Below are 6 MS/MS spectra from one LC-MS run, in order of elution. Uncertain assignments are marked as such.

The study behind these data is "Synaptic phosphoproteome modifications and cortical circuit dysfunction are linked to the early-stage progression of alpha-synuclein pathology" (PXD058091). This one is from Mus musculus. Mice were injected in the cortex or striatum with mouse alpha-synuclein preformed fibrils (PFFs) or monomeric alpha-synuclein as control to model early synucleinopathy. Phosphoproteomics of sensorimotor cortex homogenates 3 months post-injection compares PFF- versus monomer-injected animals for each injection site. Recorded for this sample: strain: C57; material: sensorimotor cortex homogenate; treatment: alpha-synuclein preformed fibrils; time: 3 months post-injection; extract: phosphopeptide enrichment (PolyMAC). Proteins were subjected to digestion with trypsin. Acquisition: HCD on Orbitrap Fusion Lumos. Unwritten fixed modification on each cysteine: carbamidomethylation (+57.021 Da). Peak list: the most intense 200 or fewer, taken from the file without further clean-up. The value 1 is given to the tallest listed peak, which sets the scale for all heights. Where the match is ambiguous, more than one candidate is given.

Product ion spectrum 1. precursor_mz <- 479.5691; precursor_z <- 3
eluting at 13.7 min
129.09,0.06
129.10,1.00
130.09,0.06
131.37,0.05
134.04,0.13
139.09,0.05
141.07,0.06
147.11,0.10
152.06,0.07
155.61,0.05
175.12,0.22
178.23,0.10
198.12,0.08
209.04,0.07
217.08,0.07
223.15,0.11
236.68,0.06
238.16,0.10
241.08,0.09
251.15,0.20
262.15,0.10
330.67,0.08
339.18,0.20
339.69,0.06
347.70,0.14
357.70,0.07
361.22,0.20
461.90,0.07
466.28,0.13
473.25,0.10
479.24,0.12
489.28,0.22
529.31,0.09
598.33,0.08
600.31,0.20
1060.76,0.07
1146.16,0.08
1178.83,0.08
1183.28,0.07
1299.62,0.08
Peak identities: 175.12 [y1], 262.15 [y2], 361.22 [y3], 489.28 [y4], 357.70 [y6++], 600.31 [y5-NH3]
Plausible peptides: {"KLEGQS[Phospho]PQQVSR": 0.90}

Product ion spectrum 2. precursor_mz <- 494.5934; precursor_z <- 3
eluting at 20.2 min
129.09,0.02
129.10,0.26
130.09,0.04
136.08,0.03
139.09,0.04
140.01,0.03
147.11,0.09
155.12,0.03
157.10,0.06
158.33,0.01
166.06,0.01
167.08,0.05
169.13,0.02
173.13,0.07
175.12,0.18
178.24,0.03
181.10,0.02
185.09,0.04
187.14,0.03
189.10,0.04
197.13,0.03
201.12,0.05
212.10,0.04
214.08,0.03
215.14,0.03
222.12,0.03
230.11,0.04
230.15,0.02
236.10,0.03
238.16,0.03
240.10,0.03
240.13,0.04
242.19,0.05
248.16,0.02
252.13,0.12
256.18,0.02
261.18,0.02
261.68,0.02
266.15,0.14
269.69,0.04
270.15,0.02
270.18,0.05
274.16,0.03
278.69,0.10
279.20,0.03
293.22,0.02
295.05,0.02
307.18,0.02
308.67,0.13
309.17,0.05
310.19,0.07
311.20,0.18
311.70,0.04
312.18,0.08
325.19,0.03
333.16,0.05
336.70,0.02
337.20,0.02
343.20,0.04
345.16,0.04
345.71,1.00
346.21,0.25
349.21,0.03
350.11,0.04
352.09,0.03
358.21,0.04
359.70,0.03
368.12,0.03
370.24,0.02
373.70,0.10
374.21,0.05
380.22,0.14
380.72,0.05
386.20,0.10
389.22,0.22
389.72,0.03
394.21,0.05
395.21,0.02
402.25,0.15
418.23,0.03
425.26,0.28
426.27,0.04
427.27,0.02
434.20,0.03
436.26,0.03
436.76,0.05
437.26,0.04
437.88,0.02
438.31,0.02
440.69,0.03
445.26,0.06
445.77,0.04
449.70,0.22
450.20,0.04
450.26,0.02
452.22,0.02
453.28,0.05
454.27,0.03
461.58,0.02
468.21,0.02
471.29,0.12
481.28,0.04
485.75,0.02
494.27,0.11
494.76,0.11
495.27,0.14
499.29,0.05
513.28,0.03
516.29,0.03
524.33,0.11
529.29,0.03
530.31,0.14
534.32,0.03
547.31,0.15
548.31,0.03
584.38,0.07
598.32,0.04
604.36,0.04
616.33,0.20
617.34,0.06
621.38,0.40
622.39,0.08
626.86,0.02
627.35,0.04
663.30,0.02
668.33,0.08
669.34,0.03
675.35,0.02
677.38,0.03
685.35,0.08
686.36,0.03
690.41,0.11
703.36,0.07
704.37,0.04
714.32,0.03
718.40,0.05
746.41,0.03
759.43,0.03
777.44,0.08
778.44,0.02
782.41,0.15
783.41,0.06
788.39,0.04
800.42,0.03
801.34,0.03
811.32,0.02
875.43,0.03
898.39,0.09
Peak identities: 147.11 [y1], 248.16 [y2], 349.21 [y3], 450.26 [y4], 547.31 [y5], 274.16 [y5++], 801.34 [y7], 898.39 [y8], 449.70 [y8++], 242.19 [b2], 370.24 [b3], 471.29 [b4], 584.38 [b5], 668.33 [b12++], 129.10 [y1-H2O], 130.09 [y1-NH3], 230.15 [y2-H2O], 616.33 [y6-H3PO4], 308.67 [y6-H3PO4++], 703.36 [y7-H3PO4], 800.42 [y8-H3PO4], 440.69 [y8-H2O++], 453.28 [b4-H2O], 454.27 [b4-NH3], 325.19 [int(QTL-H2O)], 343.20 [int(QTL)], 352.09 [int(PSS[Phospho])], 358.21 [int(KQT)], 309.17 [y6-H3PO4++ 13C], 450.20 [y8++ 13C], 548.31 [y5 13C], 617.34 [y6-H3PO4 13C]
Plausible peptides: {"IKQTLPSS[Phospho]PTTTK": 0.98}

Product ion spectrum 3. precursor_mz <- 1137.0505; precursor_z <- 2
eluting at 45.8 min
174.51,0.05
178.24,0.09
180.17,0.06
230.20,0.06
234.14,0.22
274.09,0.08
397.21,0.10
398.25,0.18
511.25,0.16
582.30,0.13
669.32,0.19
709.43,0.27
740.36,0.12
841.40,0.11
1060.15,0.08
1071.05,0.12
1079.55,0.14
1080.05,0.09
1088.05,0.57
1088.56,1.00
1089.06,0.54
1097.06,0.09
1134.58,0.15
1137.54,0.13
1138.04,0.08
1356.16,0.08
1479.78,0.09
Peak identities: 234.14 [y2], 397.21 [y3], 511.25 [y4], 582.30 [y5], 669.32 [y6], 740.36 [y7], 841.40 [y8], 398.25 [b3], 709.43 [b6], 1134.58 [b11-H3PO4], 1088.05 [p-H3PO4++], 1088.56 [p-H3PO4++ 13C], 1089.06 [p-H3PO4++ 13C2]
Plausible peptides: {"LQRPLTPGS[Phospho]SDSLTASANYSK": 0.45, "LQRPLTPGSS[Phospho]DSLTASANYSK": 0.40, "LQRPLTPGSSDS[Phospho]LTASANYSK": 0.10}

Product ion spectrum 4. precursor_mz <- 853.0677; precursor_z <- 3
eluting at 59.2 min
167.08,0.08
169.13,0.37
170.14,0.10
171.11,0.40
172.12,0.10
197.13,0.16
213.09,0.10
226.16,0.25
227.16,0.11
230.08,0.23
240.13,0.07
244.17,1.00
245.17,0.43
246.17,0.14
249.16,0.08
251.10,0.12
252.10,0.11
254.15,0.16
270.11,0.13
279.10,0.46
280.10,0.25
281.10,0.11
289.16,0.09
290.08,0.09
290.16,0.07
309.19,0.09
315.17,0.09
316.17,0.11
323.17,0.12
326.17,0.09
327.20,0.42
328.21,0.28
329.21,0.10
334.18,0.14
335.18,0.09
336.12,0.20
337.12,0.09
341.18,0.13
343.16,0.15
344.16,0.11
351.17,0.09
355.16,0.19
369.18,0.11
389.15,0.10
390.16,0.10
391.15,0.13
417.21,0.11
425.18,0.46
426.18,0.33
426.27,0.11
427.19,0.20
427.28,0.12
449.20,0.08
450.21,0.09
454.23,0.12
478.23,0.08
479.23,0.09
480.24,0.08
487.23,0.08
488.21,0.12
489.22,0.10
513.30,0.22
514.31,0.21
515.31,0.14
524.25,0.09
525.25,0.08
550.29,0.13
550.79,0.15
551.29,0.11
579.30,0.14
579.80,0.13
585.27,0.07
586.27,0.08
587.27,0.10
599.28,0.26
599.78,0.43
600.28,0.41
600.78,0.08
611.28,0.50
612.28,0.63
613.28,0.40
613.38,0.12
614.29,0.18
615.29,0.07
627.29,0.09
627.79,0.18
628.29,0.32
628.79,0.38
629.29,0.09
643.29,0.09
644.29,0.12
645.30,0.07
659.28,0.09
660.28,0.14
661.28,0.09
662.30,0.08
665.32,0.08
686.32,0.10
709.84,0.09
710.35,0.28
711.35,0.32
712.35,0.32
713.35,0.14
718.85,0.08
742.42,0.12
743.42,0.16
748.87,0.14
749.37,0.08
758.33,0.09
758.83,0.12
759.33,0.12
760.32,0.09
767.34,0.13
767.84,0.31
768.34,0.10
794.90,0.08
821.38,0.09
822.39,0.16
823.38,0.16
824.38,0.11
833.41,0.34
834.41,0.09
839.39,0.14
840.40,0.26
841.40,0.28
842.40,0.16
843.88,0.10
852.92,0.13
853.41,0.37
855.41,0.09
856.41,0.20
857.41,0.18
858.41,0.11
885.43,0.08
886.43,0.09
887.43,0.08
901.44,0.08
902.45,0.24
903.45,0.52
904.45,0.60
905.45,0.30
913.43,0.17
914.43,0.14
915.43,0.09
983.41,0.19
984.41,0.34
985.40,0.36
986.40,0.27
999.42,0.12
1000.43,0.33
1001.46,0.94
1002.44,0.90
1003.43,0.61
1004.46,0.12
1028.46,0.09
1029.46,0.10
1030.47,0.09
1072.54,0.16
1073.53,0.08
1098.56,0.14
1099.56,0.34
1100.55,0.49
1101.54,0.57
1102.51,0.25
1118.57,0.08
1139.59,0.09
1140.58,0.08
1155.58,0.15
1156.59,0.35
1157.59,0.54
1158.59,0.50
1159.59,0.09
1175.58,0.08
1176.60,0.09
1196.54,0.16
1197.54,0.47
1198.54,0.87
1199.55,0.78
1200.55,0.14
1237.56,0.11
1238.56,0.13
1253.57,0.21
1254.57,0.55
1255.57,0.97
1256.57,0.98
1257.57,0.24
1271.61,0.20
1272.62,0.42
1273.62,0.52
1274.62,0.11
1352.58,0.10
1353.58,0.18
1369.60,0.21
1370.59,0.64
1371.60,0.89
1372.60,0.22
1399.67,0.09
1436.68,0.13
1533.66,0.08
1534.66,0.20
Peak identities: 665.32 [y6], 833.41 [y8], 417.21 [y8++], 904.45 [y9], 1072.54 [y11], 1399.67 [y14], 748.87 [y15++], 1255.57 [b12], 355.16 [b4-H2O], 454.23 [b5-H2O], 1157.59 [b12-H3PO4], 1237.56 [b12-H2O], 749.37 [y15++ 13C], 834.41 [y8 13C], 905.45 [y9 13C], 1073.53 [y11 13C], 1158.59 [b12-H3PO4 13C], 1159.59 [b12-H3PO4 13C2], 1238.56 [b12-H2O 13C], 1256.57 [b12 13C], 1257.57 [b12 13C2]
Plausible peptides: {"AAETVPDLPS[Phospho]PPTEAPAPASNTSTR": 0.35, "AAET[Phospho]VPDLPSPPTEAPAPASNTSTR": 0.25}

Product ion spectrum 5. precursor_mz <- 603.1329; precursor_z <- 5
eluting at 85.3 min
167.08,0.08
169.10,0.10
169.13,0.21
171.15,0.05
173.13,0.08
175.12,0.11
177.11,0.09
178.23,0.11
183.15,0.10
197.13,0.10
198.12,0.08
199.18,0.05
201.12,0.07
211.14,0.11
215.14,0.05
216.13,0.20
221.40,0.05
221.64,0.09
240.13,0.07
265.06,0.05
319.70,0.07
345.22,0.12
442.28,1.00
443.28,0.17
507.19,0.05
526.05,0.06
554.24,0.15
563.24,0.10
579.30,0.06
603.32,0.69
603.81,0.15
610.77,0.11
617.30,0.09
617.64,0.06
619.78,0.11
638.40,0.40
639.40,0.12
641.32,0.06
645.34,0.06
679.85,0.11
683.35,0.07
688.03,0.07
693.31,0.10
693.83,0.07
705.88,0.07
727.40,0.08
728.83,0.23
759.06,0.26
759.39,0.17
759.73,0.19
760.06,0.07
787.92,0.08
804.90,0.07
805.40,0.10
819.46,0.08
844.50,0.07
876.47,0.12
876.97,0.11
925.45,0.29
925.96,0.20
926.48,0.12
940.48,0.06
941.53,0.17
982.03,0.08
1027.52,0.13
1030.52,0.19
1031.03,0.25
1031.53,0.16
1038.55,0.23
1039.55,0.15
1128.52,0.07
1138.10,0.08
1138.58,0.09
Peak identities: 175.12 [y1], 345.22 [y3], 442.28 [y4], 221.64 [y4++], 638.40 [y6], 319.70 [y6++], 216.13 [b2], 645.34 [b18+++], 1138.10 [b21++], 759.06 [b21+++], 1030.52 [y19-NH3++], 198.12 [b2-H2O], 443.28 [y4 13C], 639.40 [y6 13C], 1031.03 [y19-NH3++ 13C], 1031.53 [y19-NH3++ 13C2]
Plausible peptides: {"SKPIPIMPAS[Phospho]PQKGHAVNLLDVPVPVAR": 0.85, "S[Phospho]KPIPIMPASPQKGHAVNLLDVPVPVAR": 0.05}

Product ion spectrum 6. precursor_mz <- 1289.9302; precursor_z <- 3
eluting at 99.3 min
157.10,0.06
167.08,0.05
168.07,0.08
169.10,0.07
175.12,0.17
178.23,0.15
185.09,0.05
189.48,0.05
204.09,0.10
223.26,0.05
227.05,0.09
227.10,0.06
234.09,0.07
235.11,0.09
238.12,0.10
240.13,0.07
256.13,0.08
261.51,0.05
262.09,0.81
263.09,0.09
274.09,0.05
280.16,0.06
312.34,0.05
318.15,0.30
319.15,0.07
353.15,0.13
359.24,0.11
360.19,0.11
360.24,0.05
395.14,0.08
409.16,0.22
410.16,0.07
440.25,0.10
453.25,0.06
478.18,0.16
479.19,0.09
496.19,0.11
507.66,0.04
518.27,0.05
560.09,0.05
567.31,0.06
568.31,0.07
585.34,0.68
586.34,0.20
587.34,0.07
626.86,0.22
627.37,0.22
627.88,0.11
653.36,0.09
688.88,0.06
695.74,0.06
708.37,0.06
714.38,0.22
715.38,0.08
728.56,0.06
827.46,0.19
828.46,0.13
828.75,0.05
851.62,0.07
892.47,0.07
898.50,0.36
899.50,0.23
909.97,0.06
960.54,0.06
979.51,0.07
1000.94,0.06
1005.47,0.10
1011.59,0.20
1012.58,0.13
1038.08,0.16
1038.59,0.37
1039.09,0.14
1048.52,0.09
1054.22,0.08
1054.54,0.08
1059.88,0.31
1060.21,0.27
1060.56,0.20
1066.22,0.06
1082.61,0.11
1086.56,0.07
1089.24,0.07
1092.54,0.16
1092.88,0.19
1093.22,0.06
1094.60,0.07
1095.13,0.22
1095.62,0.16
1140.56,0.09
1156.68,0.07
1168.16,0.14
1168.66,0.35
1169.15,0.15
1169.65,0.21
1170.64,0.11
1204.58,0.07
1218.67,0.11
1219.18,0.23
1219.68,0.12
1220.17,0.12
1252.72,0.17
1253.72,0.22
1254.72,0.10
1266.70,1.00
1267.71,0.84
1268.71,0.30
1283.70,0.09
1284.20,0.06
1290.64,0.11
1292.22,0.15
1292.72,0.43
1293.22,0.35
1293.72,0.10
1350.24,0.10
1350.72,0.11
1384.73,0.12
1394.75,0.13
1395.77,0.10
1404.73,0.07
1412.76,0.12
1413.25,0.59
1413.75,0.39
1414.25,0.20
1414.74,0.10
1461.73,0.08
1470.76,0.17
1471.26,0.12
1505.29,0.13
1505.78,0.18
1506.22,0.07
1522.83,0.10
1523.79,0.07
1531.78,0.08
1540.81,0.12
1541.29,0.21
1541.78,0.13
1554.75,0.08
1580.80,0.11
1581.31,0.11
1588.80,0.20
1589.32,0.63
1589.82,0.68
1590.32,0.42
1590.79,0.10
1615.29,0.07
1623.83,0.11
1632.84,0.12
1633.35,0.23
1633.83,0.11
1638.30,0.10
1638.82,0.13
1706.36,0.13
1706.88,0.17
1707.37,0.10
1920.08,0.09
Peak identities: 175.12 [y1], 359.24 [y3], 585.34 [y5], 714.38 [y6], 827.46 [y7], 898.50 [y8], 1011.59 [y9], 1082.61 [y10], 1266.70 [y12], 1394.75 [y13], 1522.83 [y14], 1038.08 [y19++], 1168.16 [y21++], 1218.67 [y22++], 1292.22 [y23++], 1461.73 [y26++], 262.09 [b2], 409.16 [b3], 496.19 [b4], 568.31 [y5-NH3], 688.88 [y13-H2O++], 1283.70 [y23-NH3++], 1412.76 [y26-H3PO4++], 478.18 [b4-H2O], 234.09 [a2], 238.12 [int(SPA-H2O)], 256.13 [int(SPA)], 395.14 [int(CFS)], 440.25 [int(PSALA)], 453.25 [int(VQQP)], 263.09 [b2 13C], 410.16 [b3 13C], 586.34 [y5 13C], 587.34 [y5 13C2], 715.38 [y6 13C], 828.46 [y7 13C], 899.50 [y8 13C], 1038.59 [y19++ 13C], 1039.09 [y19++ 13C2], 1168.66 [y21++ 13C], 1169.15 [y21++ 13C2], 1169.65 [y21++ 13C3], 1267.71 [y12 13C], 1268.71 [y12 13C2], 1284.20 [y23-NH3++ 13C], 1292.72 [y23++ 13C], 1293.22 [y23++ 13C2], 1293.72 [y23++ 13C3]
Plausible peptides: {"TCFSPAS[Phospho]DGS[Phospho]DFTFLRPLSVQQPSALALEPEALR": 0.55, "TCFS[Phospho]PASDGS[Phospho]DFTFLRPLSVQQPSALALEPEALR": 0.40}